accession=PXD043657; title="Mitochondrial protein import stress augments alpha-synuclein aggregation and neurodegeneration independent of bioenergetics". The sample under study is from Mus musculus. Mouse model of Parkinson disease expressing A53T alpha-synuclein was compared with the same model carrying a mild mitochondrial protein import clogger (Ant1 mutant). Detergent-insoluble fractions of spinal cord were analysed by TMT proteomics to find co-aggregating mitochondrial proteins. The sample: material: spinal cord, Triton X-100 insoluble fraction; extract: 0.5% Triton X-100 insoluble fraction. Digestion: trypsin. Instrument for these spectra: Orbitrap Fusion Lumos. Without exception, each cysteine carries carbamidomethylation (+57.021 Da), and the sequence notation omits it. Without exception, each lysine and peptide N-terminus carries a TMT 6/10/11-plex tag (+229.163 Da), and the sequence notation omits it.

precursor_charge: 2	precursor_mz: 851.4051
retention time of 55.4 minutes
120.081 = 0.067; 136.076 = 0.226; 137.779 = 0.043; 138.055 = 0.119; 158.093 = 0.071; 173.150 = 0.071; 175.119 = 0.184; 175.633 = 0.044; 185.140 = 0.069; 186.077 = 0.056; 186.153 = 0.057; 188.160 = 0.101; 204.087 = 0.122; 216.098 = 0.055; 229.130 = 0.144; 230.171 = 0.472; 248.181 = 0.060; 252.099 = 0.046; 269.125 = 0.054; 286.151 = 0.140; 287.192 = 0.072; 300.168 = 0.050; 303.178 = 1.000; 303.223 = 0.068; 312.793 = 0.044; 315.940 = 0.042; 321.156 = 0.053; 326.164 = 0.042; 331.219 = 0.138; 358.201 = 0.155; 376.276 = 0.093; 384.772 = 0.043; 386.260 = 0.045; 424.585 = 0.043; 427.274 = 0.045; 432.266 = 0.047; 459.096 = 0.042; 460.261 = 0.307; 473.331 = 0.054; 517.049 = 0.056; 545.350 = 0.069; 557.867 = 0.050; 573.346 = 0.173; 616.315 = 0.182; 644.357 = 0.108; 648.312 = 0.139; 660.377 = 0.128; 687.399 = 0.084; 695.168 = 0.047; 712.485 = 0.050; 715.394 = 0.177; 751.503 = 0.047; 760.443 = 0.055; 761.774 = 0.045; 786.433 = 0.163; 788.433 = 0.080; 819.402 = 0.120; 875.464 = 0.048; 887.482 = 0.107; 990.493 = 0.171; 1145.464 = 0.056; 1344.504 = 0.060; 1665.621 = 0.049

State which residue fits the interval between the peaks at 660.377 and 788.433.
They sit 128.056 apart, and that matches glutamine (Q) (residue mass 128.059).

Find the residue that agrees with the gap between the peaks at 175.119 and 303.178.
With a residue mass of 128.059, glutamine (Q) matches the gap of 128.059.

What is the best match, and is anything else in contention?
TELSQSDM[Oxidation]FDQR (99%)

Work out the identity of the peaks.
y1 175.119
y2 303.178
b1 331.219
b2 460.261
b3 573.346
b4 660.377
b5 788.433
b6 875.464
b7 990.493
y1-NH3 158.093
y2-NH3 286.151
y5-CH4SO 648.312
a1 303.223
a2 432.266
a3 545.350
a5 760.443
precursor-CH4SO²⁺ 819.402
imm F 120.081
intact tag 230.171

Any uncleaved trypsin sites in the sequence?
None present.